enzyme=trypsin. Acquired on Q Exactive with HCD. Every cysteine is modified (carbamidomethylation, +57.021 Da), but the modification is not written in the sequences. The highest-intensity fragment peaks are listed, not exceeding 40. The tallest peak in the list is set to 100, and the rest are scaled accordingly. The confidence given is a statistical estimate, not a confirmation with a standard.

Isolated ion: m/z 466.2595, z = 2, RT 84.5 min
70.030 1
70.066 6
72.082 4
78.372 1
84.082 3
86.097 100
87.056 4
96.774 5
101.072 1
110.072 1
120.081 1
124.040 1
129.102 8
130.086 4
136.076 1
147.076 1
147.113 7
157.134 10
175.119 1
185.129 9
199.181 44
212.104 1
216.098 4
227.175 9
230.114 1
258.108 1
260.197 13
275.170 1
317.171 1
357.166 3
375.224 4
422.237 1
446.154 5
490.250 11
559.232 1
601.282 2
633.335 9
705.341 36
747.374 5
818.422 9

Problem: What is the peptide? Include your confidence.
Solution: LANPNFAGK
How sure: 90%

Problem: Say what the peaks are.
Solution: 147.113 = y1 +K | 275.170 = y3 +AG | 422.237 = y4 +F | 633.335 = y6 +PN | 317.171 = y6²⁺ | 747.374 = y7 +N | 818.422 = y8 +A | 185.129 = b2 +LA | 129.102 = y1-H2O | 130.086 = y1-NH3 | 157.134 = a2 | 212.104 = internal NP | 70.066 = imm P | 84.082 = imm K-NH3 | 86.097 = imm L/I | 87.056 = imm N | 120.081 = imm F

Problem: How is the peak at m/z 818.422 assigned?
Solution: The signal at m/z 818.422 corresponds to y8, namely the last 8 residues (ANPNFAGK), charge 1+.

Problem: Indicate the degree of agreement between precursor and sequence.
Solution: Calculated m/z: 466.2534; error: +13.0 ppm.